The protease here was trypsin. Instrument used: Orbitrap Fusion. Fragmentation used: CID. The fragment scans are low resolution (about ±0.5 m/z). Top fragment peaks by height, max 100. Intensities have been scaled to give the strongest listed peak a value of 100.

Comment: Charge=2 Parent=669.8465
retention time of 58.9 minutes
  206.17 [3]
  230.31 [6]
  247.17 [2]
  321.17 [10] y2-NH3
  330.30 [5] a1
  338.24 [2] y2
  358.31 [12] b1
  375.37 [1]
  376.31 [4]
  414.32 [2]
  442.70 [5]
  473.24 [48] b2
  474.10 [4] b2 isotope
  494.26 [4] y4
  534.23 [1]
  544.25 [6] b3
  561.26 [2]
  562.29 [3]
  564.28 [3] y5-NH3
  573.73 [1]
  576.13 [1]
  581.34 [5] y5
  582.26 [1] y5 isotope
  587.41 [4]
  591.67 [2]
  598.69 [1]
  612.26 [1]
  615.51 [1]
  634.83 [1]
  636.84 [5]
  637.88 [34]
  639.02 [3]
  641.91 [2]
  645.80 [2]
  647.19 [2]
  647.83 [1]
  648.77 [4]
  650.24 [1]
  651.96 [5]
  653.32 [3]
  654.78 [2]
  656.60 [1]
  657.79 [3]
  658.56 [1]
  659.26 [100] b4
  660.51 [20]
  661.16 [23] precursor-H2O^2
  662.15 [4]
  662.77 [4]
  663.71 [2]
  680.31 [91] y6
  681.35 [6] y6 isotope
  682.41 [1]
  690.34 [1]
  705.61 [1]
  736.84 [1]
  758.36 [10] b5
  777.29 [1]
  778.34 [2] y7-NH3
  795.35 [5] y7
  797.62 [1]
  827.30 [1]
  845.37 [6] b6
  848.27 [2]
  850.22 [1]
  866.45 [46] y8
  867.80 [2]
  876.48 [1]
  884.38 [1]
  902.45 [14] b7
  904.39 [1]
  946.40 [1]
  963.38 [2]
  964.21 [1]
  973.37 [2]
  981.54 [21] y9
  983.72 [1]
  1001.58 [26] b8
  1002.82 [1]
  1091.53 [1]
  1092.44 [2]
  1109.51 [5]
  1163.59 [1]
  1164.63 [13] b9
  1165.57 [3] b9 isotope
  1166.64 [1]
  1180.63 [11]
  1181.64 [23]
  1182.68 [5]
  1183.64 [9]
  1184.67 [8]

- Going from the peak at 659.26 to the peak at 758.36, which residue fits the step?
  Taking the difference yields 99.10, in agreement with valine (V), residue mass 99.07.

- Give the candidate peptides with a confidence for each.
  [TMT6plex]-QDADVSGVYR
Confidence: 99%

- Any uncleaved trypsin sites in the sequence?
  No, none.

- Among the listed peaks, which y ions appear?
  y2, y4, y5, y6, y7, y8 and y9.